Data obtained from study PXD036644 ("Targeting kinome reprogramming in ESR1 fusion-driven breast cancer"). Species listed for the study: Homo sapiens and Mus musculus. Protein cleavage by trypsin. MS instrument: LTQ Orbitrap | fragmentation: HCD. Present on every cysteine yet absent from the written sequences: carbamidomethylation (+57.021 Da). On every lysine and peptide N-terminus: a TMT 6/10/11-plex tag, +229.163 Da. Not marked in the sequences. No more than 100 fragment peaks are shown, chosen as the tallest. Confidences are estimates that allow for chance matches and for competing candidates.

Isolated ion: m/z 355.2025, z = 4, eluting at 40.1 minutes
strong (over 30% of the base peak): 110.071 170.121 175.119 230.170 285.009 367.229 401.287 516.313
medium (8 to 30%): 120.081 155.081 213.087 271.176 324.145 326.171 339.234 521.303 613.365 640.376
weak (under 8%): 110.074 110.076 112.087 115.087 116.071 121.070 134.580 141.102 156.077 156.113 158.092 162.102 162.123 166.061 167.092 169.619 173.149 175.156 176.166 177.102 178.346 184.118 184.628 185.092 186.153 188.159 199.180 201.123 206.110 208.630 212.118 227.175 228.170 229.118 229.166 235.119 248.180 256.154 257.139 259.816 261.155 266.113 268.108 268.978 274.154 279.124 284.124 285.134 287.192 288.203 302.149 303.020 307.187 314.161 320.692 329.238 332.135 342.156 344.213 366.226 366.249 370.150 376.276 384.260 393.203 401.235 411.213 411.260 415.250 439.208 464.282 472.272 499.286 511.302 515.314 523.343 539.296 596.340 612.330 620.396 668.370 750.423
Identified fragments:
- 110.071: immonium H
- 230.170: tag ion
- 367.229: b1
- 175.119: y1
- 516.313: y4
- 401.287: y3
- 613.365: y5
- 339.234: a1
- 213.087: internal PD
- 271.176: y2-NH3
- 120.081: immonium F
- 155.081: internal PG
- 326.171: internal PDL
- 640.376: a4
- 521.303: b3
- 158.092: y1-NH3
- 201.123: internal DL-CO
- 185.092: internal PD-CO
- 288.203: y2
- 257.139: internal FH-CO
- 229.118: internal DL
- 184.118: b1++
- 199.180: internal LL-CO
- 668.370: b4
- 235.119: internal HP
- 499.286: y4-NH3
- 261.155: b3++
- 342.156: internal GFH
- 384.260: y3-NH3
- 227.175: internal LL
- 596.340: y5-NH3
- 285.134: internal FH
- 302.149: internal PGF
- 750.423: y6
- 307.187: y5++
- 112.087: immonium R-NH3
- 439.208: internal PGFH
- 464.282: b2
Ranked matches: {"HPGFHPDLLR": "99%"}
Modified residues: only the fixed ones | Calculated mass: 1416.7829 Da | Share of listed intensity explained: 68% | Protein's organism: Homo sapiens | Order not fixed by the main ion series: none